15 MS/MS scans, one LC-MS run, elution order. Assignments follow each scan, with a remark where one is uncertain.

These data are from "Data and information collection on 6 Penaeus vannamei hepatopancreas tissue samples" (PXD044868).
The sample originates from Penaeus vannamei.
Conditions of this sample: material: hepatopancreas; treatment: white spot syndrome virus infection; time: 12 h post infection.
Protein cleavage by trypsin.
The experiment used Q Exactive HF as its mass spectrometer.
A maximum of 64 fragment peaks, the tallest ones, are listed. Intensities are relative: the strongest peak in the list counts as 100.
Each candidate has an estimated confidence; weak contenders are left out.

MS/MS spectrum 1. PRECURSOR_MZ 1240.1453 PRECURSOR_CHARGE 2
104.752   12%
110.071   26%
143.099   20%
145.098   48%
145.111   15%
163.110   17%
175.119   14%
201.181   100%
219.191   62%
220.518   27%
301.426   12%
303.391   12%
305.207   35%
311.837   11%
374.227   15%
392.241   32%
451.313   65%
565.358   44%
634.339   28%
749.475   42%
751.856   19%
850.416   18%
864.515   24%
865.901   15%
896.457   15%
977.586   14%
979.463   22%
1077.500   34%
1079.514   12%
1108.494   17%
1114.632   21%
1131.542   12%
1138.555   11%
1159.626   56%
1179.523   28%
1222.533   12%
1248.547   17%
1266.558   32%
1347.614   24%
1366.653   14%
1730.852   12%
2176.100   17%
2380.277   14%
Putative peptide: [+304.2054]-SGGQSEEEASVHLDAINK[+304.2054] (0.99)
Modified residues: an iTRAQ 8-plex tag on the N-terminus and an iTRAQ 8-plex tag on K18
Precursor mass error: -2.1 ppm
Residues whose order the peaks leave open: G2-Q4, S5-E6, A15-I16
Identified fragments:
m/z 110.071: Imm-H
m/z 305.207: intact tag
m/z 392.241: b1
m/z 451.313: y1
m/z 565.358: y2
m/z 634.339: b4
m/z 749.475: y4
m/z 751.856: b12++
m/z 850.416: b6
m/z 864.515: y5
m/z 865.901: b14++
m/z 977.586: y6
m/z 979.463: b7
m/z 1108.494: b8
m/z 1114.632: y7
m/z 1179.523: b9
m/z 1248.547: b10-H2O
m/z 1266.558: b10
m/z 1347.614: b11-H2O

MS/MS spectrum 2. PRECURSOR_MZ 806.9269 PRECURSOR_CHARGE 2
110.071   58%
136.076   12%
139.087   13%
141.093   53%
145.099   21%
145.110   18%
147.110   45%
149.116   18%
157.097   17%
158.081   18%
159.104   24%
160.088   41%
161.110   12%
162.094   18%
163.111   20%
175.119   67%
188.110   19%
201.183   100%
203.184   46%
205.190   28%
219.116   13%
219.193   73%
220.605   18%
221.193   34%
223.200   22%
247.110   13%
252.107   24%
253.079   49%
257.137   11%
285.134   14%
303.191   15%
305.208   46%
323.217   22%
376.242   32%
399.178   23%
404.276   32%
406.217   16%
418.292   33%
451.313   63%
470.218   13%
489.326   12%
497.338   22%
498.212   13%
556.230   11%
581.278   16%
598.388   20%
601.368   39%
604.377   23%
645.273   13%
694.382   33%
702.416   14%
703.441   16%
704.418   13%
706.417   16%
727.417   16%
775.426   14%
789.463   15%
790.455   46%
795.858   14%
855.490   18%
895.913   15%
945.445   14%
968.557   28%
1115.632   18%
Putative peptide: M[+15.9949]VNHFIQEFK[+304.2054] (0.99)
Modified residues: oxidation on M1 and an iTRAQ 8-plex tag on K10
Precursor mass error: +0.4 ppm
Residues whose order the peaks leave open: M1-V2, N3-H4
Identified fragments:
m/z 110.071: Imm-H
m/z 219.116: a2
m/z 247.110: b2
m/z 305.208: intact tag
m/z 451.313: y1
m/z 498.212: b4
m/z 581.278: b5-CH4SO
m/z 598.388: y2
m/z 645.273: b5
m/z 727.417: y3
m/z 855.490: y4
m/z 968.557: y5
m/z 1115.632: y6

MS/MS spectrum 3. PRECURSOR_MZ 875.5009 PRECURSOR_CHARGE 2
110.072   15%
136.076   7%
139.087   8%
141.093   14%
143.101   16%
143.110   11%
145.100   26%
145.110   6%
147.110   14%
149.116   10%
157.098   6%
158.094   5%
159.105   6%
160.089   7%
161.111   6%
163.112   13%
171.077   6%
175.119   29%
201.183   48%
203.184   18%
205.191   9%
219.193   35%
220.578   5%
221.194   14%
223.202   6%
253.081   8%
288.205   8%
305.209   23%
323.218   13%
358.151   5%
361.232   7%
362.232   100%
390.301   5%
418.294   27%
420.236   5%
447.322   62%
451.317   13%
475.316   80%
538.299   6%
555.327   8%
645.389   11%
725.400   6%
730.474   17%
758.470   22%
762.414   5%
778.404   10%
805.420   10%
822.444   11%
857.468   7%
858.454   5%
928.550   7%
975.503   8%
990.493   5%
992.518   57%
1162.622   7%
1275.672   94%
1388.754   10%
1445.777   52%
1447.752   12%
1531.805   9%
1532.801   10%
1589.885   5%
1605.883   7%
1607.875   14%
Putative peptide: [+304.2054]-GLP[+15.9949]GLP[+15.9949]GPP[+15.9949]GPP[+15.9949]GLR (0.35)
Identified fragments:
m/z 158.094: y1-NH3
m/z 171.077: P[+15.9949]G internal
m/z 175.119: y1
m/z 288.205: y2
m/z 362.232: b1
m/z 447.322: a2
m/z 475.316: b2
m/z 538.299: y5-NH3
m/z 555.327: y5
m/z 645.389: b4
m/z 725.400: y7
m/z 730.474: a5
m/z 758.470: b5
m/z 805.420: y8-NH3
m/z 822.444: y8
m/z 928.550: b7
m/z 975.503: y10-NH3
m/z 992.518: y10
m/z 1162.622: y12
m/z 1275.672: y13
m/z 1388.754: y14

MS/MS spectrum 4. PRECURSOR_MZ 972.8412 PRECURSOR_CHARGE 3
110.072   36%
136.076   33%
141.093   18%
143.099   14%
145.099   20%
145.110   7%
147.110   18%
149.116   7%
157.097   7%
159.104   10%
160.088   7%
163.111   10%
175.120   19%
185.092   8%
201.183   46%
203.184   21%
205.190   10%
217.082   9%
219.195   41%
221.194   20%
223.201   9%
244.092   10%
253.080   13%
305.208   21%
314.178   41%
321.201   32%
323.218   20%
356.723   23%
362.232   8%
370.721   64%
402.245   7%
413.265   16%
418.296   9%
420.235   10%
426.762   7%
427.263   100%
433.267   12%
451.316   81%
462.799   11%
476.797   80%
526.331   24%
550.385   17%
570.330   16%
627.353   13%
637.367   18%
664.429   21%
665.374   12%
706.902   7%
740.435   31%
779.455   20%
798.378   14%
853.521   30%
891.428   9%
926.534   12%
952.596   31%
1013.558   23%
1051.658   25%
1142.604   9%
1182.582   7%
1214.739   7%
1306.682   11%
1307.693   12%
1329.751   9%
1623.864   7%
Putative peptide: [+304.2054]-GAHGIIVVYDTTDQESFN[+0.9840]NVK[+304.2054] (0.98)
Modified residues: an iTRAQ 8-plex tag on the N-terminus, deamidation on N18 and an iTRAQ 8-plex tag on K21
Precursor mass error: -3.7 ppm
Residues whose order the peaks leave open: Y9-D10, T11-Q14
Identified fragments:
m/z 110.072: Imm-H
m/z 136.076: Imm-Y
m/z 217.082: DT internal
m/z 244.092: DQ internal
m/z 314.178: b4++
m/z 362.232: b1
m/z 370.721: b5++
m/z 427.263: b6++
m/z 433.267: b2
m/z 451.316: y1
m/z 476.797: b7++
m/z 526.331: b8++
m/z 550.385: y2
m/z 570.330: b3
m/z 627.353: b4
m/z 664.429: y3
m/z 665.374: b10++
m/z 706.902: b11-H2O++
m/z 740.435: b5
m/z 779.455: y4
m/z 853.521: b6
m/z 926.534: y5
m/z 952.596: b7
m/z 1013.558: y6
m/z 1051.658: b8
m/z 1142.604: y7
m/z 1329.751: b10

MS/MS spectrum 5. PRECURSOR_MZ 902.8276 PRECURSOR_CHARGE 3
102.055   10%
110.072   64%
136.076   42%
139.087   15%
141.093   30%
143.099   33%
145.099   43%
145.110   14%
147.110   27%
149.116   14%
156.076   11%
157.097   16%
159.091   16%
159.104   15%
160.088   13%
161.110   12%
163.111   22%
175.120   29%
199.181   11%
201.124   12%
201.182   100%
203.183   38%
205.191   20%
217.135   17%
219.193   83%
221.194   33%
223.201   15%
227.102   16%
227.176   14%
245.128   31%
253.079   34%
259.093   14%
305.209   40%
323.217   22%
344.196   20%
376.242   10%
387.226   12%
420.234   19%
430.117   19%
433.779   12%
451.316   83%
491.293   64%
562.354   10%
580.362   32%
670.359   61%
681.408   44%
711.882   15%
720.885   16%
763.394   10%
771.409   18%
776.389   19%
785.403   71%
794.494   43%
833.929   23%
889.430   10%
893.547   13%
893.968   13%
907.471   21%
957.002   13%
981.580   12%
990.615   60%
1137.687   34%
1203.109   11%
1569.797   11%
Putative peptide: [+304.2054]-K[+304.2054]EDGWDTEPFVLTEK[+304.2054] (0.99)
Modified residues: an iTRAQ 8-plex tag on the N-terminus, an iTRAQ 8-plex tag on K1 and an iTRAQ 8-plex tag on K15
Precursor mass error: -2.6 ppm
Residues whose order the peaks leave open: K1-E2, G4-D6
Identified fragments:
m/z 102.055: Imm-E
m/z 159.091: Imm-W
m/z 344.196: PFV internal
m/z 433.779: b2++
m/z 451.316: y1
m/z 491.293: b3++
m/z 562.354: y2-H2O
m/z 580.362: y2
m/z 670.359: b6++
m/z 681.408: y3
m/z 711.882: b7-H2O++
m/z 720.885: b7++
m/z 776.389: b8-H2O++
m/z 785.403: b8++
m/z 794.494: y4
m/z 833.929: b9++
m/z 893.547: y5
m/z 907.471: b10++
m/z 957.002: b11++
m/z 981.580: b3
m/z 1137.687: y7
m/z 1569.797: b8

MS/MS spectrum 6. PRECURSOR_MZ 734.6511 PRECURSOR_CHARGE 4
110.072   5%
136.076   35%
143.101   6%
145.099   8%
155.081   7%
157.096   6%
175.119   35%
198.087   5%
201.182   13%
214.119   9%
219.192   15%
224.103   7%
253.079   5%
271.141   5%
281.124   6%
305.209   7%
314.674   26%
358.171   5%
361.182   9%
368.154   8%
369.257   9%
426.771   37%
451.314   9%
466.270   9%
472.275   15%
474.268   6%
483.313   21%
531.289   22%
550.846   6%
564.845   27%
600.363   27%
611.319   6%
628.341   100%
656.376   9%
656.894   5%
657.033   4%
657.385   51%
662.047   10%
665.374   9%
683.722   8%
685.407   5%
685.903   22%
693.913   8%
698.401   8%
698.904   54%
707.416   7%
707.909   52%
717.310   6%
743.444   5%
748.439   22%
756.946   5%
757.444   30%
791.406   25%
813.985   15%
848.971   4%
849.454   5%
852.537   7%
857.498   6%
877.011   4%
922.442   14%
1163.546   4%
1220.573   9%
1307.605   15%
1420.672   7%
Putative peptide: [+304.2054]-K[+304.2054]DLFANNVLSGGTSMYPGIADR picked at isotope +1 (0.75); [+304.2054]-K[+304.2054]DLFANN[+0.9840]VLSGGTSMYPGIADR (0.05); [+304.2054]-K[+304.2054]DLFAN[+0.9840]NVLSGGTSMYPGIADR (0.05)
Identified fragments (first sequence):
m/z 136.076: Imm-Y
m/z 175.119: y1
m/z 314.674: y6++
m/z 361.182: y3
m/z 369.257: b1++
m/z 426.771: b2++
m/z 474.268: y4
m/z 483.313: b3++
m/z 531.289: y5
m/z 611.319: y6-NH3
m/z 628.341: y6
m/z 791.406: y7
m/z 852.537: b2
m/z 922.442: y8

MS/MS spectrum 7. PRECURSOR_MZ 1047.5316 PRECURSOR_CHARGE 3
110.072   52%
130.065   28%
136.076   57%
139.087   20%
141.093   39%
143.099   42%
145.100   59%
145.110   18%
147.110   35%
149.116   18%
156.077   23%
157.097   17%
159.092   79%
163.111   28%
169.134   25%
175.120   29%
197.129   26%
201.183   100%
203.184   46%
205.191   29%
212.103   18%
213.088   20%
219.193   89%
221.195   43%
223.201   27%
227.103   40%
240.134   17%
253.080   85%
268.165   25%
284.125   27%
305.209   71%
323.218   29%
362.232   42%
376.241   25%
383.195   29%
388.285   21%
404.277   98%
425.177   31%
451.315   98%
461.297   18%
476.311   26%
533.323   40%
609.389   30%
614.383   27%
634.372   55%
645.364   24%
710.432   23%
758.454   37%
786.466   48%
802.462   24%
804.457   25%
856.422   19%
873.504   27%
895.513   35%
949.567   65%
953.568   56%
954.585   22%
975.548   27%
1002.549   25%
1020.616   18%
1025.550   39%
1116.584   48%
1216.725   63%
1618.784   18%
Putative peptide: [+304.2054]-GPWIHPEIDNPEYTPDPEIYK[+304.2054] + a sodium ion in place of a proton (+21.982 Da) (site open) (0.40)
Identified fragments:
m/z 110.072: Imm-H
m/z 136.076: Imm-Y
m/z 159.092: Imm-W
m/z 362.232: b1
m/z 451.315: y1
m/z 614.383: y2
m/z 645.364: b3
m/z 710.432: y3-NH3
m/z 758.454: b4
m/z 856.422: b12++
m/z 895.513: b5
m/z 953.568: y5

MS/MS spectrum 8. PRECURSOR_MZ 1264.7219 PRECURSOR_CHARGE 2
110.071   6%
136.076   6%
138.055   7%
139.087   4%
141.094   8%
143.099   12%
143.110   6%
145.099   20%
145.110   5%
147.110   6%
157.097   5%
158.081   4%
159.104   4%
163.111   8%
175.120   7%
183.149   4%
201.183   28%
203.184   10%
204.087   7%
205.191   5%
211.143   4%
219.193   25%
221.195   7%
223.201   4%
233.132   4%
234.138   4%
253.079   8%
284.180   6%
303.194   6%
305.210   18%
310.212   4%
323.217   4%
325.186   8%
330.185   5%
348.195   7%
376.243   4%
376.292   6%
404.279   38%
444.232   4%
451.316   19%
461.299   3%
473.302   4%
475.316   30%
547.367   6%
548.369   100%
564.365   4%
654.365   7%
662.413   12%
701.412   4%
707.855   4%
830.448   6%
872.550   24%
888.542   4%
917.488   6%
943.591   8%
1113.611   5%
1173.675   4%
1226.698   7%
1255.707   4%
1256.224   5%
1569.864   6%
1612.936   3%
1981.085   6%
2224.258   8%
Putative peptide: not identified

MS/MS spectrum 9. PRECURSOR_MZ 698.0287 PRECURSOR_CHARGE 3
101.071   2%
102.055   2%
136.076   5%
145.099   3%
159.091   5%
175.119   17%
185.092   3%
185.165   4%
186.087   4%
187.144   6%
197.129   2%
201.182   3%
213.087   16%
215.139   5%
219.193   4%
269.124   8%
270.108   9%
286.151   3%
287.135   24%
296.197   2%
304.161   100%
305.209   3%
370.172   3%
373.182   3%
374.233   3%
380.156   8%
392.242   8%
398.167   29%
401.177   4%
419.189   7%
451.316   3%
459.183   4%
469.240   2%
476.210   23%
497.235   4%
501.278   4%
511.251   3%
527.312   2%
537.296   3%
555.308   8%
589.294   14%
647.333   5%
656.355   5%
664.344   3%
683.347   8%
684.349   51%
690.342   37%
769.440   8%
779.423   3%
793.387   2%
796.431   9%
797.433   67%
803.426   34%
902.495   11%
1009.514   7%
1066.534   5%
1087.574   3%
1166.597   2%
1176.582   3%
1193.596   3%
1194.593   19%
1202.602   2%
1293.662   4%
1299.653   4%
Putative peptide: [+304.2054]-SYELPDGQIITIGN[-17.0265]ER (0.45)
Identified fragments:
m/z 101.071: Imm-Q
m/z 102.055: Imm-E
m/z 136.076: Imm-Y
m/z 175.119: y1
m/z 185.092: PD-CO internal
m/z 186.087: GQ internal
m/z 187.144: IT-CO internal
m/z 197.129: IT-H2O internal
m/z 213.087: PD internal
m/z 215.139: IT internal
m/z 270.108: PDG internal
m/z 286.151: y2-H2O
m/z 287.135: y2-NH3
m/z 304.161: y2
m/z 392.242: b1
m/z 398.167: PDGQ internal
m/z 401.177: y3
m/z 511.251: PDGQI internal
m/z 527.312: a2
m/z 537.296: b2-H2O
m/z 555.308: b2
m/z 656.355: a3
m/z 684.349: b3
m/z 769.440: a4
m/z 779.423: b4-H2O
m/z 797.433: b4
m/z 1009.514: b6
m/z 1066.534: b7
m/z 1166.597: a8
m/z 1176.582: b8-H2O
m/z 1194.593: b8

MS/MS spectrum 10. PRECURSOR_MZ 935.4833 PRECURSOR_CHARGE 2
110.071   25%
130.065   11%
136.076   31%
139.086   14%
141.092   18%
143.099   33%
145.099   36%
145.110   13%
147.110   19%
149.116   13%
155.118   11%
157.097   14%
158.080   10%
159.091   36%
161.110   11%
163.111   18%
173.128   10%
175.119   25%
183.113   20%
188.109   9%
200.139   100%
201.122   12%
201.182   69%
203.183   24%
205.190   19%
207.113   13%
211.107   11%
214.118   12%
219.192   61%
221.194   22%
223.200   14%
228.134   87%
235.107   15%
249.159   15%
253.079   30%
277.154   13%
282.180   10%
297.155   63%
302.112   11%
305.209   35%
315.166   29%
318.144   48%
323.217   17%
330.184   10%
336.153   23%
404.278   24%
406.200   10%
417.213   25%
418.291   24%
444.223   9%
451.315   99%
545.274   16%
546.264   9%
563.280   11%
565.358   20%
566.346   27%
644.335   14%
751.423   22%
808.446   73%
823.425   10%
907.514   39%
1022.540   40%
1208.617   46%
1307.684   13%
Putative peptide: NISFTVWDVGGQDK[+304.2054] (0.99)
Modified residues: an iTRAQ 8-plex tag on K14
Precursor mass error: -2.9 ppm
Residues whose order the peaks leave open: N1-I2, F4-T5, G11-Q12
Identified fragments:
m/z 157.097: VG internal
m/z 159.091: Imm-W
m/z 173.128: IS-CO internal
m/z 183.113: IS-H2O internal
m/z 200.139: a2
m/z 201.122: IS internal
m/z 207.113: SF-CO internal
m/z 211.107: b2-NH3
m/z 214.118: VGG internal
m/z 228.134: b2
m/z 235.107: SF internal
m/z 297.155: b3-H2O
m/z 302.112: WD internal
m/z 315.166: b3
m/z 318.144: SFT-H2O internal
m/z 336.153: SFT internal
m/z 444.223: b4-H2O
m/z 451.315: y1
m/z 545.274: b5-H2O
m/z 563.280: b5
m/z 566.346: y2
m/z 644.335: b6-H2O
m/z 751.423: y4
m/z 808.446: y5
m/z 907.514: y6
m/z 1022.540: y7
m/z 1208.617: y8
m/z 1307.684: y9

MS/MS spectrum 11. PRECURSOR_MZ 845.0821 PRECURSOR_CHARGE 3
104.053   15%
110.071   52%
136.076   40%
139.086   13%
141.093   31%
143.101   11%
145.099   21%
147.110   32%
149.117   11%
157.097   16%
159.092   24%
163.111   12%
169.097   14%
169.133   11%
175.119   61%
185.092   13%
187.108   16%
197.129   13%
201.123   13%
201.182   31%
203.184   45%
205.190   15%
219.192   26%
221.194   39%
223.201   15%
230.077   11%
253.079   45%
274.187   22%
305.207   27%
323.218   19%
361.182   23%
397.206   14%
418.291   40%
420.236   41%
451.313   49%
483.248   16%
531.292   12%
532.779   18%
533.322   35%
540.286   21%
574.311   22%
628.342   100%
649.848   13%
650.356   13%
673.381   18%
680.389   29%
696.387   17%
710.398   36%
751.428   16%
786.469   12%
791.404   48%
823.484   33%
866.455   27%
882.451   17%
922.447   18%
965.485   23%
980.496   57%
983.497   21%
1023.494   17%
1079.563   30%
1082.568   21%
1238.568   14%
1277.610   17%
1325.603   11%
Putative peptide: [+304.2054]-DLFAN[+0.9840]NVLSGGTTM[+15.9949]YPGIADR (0.95)
Modified residues: an iTRAQ 8-plex tag on the N-terminus, deamidation on N5 and oxidation on M14
Precursor mass error: -9.0 ppm
Residues whose order the peaks leave open: L8-M14, G17-I18, A19-D20
Identified fragments:
m/z 104.053: Imm-M
m/z 136.076: Imm-Y
m/z 175.119: y1
m/z 361.182: y3
m/z 420.236: b1
m/z 531.292: y5
m/z 533.322: b2
m/z 628.342: y6
m/z 680.389: b3
m/z 751.428: b4
m/z 791.404: y7
m/z 866.455: b5
m/z 980.496: b6
m/z 1079.563: b7
m/z 1277.610: y13-CH4SO

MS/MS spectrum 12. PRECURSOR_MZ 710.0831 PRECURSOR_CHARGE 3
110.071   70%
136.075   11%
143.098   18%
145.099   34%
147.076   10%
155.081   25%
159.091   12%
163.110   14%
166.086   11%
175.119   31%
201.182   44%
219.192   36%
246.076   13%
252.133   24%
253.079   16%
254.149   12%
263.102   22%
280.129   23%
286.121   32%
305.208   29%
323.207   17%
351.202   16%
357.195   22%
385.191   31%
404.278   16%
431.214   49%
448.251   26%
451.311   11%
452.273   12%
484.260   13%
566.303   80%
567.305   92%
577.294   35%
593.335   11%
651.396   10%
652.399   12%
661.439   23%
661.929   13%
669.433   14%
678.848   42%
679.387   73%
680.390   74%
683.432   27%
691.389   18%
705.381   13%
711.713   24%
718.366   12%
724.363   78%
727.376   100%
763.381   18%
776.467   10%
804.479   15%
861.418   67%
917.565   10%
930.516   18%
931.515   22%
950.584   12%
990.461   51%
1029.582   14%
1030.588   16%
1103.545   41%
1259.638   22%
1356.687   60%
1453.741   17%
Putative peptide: [+304.2054]-VETGILK[+304.2054]P[+15.9949]GMVVNF (0.60); [+304.2054]-VETGILK[+304.2054]PGM[+15.9949]VVNF (0.10)
Identified fragments (first sequence):
m/z 166.086: y1
m/z 263.102: y2-NH3
m/z 280.129: y2
m/z 404.278: b1
m/z 691.389: b4
m/z 804.479: b5
m/z 917.565: b6

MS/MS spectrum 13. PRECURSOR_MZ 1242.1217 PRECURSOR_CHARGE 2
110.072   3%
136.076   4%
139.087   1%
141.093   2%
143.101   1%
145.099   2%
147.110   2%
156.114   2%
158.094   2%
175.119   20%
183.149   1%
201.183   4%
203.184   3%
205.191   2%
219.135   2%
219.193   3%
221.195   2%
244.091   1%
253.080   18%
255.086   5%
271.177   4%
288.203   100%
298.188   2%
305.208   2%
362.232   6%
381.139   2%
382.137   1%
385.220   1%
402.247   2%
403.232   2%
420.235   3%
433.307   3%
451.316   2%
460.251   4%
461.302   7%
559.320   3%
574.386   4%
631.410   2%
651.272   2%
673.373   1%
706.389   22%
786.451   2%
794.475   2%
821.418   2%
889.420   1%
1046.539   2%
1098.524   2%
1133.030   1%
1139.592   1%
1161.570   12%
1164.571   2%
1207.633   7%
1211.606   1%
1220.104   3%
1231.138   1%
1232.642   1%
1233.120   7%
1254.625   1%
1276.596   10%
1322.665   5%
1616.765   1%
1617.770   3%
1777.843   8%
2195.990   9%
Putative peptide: [+304.2054]-GVLGYTEDDVVSTDFVGDIR, carrying a sodium ion in place of a proton (+21.982 Da) at an undetermined site (0.90)
Identified fragments:
m/z 136.076: Imm-Y
m/z 158.094: y1-NH3
m/z 175.119: y1
m/z 253.080: TE[+21.9819] internal
m/z 271.177: y2-NH3
m/z 288.203: y2
m/z 362.232: b1
m/z 385.220: y3-H2O
m/z 403.232: y3
m/z 433.307: a2
m/z 460.251: y4
m/z 461.302: b2
m/z 559.320: y5
m/z 574.386: b3
m/z 631.410: b4
m/z 706.389: y6
m/z 794.475: b5
m/z 821.418: y7
m/z 1046.539: b7
m/z 1161.570: b8
m/z 1207.633: y11
m/z 1233.120: parent-H2O++
m/z 1276.596: b9
m/z 1322.665: y12
m/z 1777.843: b14

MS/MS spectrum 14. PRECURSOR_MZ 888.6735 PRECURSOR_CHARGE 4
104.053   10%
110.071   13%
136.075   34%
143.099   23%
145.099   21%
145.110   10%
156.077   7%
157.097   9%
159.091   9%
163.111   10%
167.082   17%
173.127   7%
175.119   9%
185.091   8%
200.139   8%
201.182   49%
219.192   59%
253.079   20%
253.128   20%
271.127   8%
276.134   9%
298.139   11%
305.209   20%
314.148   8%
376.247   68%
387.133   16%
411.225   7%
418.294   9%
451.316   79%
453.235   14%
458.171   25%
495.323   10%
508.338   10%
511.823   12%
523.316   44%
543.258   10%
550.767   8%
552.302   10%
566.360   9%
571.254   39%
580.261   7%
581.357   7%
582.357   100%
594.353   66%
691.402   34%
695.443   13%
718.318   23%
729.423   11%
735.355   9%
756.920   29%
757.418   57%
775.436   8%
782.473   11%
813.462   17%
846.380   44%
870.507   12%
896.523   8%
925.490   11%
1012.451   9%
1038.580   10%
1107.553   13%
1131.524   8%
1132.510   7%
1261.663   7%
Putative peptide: C[+57.0215]PEALFQPSFLGMESC[+57.0215]GIHETTYNSIMK[+304.2054] (0.90)
Modified residues: carbamidomethylation on C1, carbamidomethylation on C16 and an iTRAQ 8-plex tag on K28
Precursor mass error: +2.8 ppm
Residues whose order the peaks leave open: C1-E3, P8-L11, G12-E20, T21-Y23
Identified fragments:
m/z 104.053: Imm-M
m/z 110.071: Imm-H
m/z 136.075: Imm-Y
m/z 298.139: PEA internal
m/z 305.209: intact tag
m/z 387.133: b3
m/z 411.225: PEAL internal
m/z 451.316: y1
m/z 458.171: b4
m/z 543.258: a5
m/z 571.254: b5
m/z 582.357: y2
m/z 695.443: y3
m/z 718.318: b6
m/z 782.473: y4
m/z 846.380: b7
m/z 896.523: y5
m/z 1012.451: b9-H2O
m/z 1131.524: y17++
m/z 1261.663: y8

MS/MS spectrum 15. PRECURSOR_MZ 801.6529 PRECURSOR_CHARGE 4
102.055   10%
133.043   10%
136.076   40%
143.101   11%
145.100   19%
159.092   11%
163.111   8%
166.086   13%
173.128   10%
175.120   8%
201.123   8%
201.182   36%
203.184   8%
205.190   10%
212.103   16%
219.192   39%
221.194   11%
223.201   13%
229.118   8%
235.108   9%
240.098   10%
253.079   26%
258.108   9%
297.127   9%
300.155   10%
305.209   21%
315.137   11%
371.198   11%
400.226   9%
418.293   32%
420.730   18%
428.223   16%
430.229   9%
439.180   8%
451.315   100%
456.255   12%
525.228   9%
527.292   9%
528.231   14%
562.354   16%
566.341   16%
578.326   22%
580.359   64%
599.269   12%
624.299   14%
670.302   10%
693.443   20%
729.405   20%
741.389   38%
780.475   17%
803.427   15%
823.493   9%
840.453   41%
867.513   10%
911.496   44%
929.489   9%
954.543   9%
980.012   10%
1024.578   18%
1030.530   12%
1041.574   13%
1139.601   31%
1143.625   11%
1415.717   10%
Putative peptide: [+304.2054]-LC[+57.0215]YVALDFESEM[+15.9949]N[+0.9840]IAASSSTLEK[+304.2054] (0.65); [+304.2054]-LC[+57.0215]YVALDFESEM[+15.9949]NIAASSSTLEK[+304.2054] picked at isotope +1 (0.25)
Identified fragments (first sequence):
m/z 102.055: Imm-E
m/z 133.043: Imm-C(cam)
m/z 136.076: Imm-Y
m/z 201.123: LD-CO internal
m/z 229.118: LD internal
m/z 300.155: ALD internal
m/z 305.209: intact tag
m/z 418.293: b1
m/z 451.315: y1
m/z 562.354: y2-H2O
m/z 578.326: b2
m/z 580.359: y2
m/z 693.443: y3
m/z 741.389: b3
m/z 840.453: b4
m/z 911.496: b5
m/z 1024.578: b6
m/z 1139.601: b7
m/z 1415.717: b9